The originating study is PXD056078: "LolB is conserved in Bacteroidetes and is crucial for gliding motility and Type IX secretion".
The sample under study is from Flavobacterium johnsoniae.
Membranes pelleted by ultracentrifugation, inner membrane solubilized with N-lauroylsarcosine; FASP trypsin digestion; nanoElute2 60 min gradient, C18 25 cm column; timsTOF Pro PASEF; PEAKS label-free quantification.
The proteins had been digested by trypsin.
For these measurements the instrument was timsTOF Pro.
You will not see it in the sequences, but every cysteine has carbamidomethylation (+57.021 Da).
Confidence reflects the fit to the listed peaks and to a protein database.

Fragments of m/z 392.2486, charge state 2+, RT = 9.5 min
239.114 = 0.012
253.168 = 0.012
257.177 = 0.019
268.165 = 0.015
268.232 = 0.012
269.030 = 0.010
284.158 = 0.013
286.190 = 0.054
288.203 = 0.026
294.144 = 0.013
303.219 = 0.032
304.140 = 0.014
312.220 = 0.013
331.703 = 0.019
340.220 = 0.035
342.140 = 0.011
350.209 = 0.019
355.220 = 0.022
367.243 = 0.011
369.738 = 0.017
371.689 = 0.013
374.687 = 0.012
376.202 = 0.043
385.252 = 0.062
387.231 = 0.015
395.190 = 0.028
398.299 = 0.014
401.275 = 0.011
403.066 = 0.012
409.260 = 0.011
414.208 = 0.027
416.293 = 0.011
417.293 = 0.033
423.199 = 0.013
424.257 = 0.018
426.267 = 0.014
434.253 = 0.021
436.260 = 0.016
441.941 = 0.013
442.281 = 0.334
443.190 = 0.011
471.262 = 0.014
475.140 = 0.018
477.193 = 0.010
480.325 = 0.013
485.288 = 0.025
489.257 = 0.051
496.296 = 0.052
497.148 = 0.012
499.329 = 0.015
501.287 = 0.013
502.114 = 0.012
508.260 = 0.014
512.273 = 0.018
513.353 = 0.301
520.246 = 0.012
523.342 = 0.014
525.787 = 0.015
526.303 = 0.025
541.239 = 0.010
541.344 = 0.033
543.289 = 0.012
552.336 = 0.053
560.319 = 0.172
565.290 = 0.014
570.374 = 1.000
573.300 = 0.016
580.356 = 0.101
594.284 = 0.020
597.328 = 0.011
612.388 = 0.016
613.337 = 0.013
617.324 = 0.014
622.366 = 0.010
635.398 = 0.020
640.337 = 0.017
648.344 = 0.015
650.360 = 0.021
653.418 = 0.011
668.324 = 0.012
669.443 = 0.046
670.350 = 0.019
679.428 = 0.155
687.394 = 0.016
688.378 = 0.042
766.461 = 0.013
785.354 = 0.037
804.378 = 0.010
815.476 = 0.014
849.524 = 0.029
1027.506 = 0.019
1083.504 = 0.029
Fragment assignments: 303.219 y2, 416.293 y3, 513.353 y4, 257.177 y4++, 570.374 y5, 669.443 y6, 286.190 y2-NH3, 268.165 int(GPI)
Candidates:
1. NVGPIRK (very strong)
Molecular formula: C34H62N12O9
Mass error: +8.1 ppm
Matched intensity: 39%
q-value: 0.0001
From protein: Anthranilate phosphoribosyltransferase (trpD, A5FA70)
Stretches of unproven order: R6-K7